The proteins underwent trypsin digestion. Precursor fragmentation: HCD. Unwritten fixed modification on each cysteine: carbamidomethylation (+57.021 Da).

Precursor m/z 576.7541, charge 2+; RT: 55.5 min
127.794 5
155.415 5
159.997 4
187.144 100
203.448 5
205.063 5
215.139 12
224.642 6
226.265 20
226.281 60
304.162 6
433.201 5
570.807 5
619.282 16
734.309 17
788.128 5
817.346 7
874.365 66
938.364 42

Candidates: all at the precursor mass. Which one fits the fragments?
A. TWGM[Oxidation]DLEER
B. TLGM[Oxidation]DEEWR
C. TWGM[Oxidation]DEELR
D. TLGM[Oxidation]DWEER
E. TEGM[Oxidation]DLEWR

D
Ion matches (b and y): 2 for A, 4 for B, 0 for C, 6 for D and 1 for E.

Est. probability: 0.99
Peak identities: a2 187.14; internal GM[Oxidation] 205.06; b2 215.14; y2 304.16; y3 433.20; y4 619.28; y5 734.31; y6-64 817.35; y7-64 874.37; y7 938.36